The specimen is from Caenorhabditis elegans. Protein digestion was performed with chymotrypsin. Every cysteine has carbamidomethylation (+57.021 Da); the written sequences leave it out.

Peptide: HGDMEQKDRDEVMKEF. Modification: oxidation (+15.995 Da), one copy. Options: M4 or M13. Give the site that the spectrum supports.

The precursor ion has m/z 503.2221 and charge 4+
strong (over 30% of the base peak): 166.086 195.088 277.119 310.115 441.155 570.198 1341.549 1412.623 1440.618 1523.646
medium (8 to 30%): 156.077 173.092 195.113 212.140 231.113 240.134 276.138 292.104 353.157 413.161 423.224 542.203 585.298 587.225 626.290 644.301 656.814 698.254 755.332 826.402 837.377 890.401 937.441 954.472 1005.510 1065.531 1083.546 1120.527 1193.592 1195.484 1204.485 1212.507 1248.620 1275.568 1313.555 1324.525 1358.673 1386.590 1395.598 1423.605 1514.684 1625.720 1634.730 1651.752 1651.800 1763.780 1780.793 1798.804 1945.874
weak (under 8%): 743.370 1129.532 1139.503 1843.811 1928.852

M13 fits b4 at 441.155, b5 at 570.198 and b11 at 1341.549; the alternative, M4, fails to. The modification sits at M13, so the peptide is HGDMEQKDRDEVM[Oxidation]KEF.

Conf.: almost certain, 99%
Ions assigned: 166.086 is y1 | 423.224 is y3 | 656.814 is y10²⁺ | 195.088 is b2 | 310.115 is b3 | 441.155 is b4 | 570.198 is b5 | 698.254 is b6 | 1212.507 is b10 | 1341.549 is b11 | 1440.618 is b12 | 277.119 is y2-H2O | 1120.527 is y9-CH4SO | 1248.620 is y10-CH4SO | 292.104 is b3-H2O | 1195.484 is b10-NH3 | 1324.525 is b11-NH3 | 1523.646 is b13-CH4SO | 1651.752 is b14-CH4SO | 1780.793 is b15-CH4SO | 413.161 is a4 | 542.203 is a5 | 1313.555 is a11 | 1412.623 is a12 | 276.138 is internal M[Oxidation]K